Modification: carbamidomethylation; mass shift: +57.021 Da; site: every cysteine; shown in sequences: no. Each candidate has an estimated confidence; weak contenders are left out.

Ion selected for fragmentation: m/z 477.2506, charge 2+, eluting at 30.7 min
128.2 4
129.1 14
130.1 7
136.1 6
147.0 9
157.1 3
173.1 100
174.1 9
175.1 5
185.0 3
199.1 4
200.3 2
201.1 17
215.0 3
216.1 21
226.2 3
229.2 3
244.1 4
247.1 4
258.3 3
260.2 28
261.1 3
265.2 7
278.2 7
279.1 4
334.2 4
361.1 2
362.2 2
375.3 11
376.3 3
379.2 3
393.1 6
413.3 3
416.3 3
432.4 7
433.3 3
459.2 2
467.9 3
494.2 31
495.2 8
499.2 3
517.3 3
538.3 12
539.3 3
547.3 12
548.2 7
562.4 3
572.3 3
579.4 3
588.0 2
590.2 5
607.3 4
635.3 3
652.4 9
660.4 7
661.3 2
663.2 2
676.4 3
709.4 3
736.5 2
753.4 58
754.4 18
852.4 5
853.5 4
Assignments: 147.0: y(1) +K, 260.2: y(2) +I, 375.3: y(3) +D, 538.3: y(4) +Y, 652.4: y(5) +N, 753.4: y(6) +T, 852.4: y(7) +V, 201.1: b(2) +TV, 416.3: b(4) +TN, 579.4: b(5) +Y, 129.1: y(1)-H2O, 635.3: y(5)-NH3, 562.4: b(5)-NH3, 676.4: b(6)-H2O, 173.1: a(2), 136.1: imm. Y, 376.3: y(3) isotope, 539.3: y(4) isotope, 754.4: y(6) isotope
Proposed sequence: TVTNYDIK
Match probability: 0.99
Other possibilities: -

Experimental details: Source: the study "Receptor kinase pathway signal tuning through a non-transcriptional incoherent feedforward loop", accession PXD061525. The sample was sourced from Arabidopsis thaliana. The study asks how CLE45 peptide signalling through the receptor kinase BAM3 regulates its downstream effector MAKR5 in Arabidopsis vascular development. MAKR5-GFP was immunoprecipitated from wild-type or bam3-2 backgrounds after mock or CLE45 treatment in three experiments (roots, seedlings, VISUAL-assay cotyledons). Interactors and MAKR5 phosphorylation were analysed by LC-MS/MS. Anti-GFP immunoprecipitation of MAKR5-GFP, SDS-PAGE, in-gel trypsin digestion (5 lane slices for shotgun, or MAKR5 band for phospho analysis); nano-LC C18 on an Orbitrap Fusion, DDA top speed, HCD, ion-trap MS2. The sample: treatment: CLE45 peptide; material: roots; dose: 20 nM; time: 3 h treatment; extract: anti-GFP immunoprecipitate, gel lane 15-250 kDa. The digestion used trypsin. The instrument used was Orbitrap Fusion. MS2 resolution: low (0.5 m/z tolerance).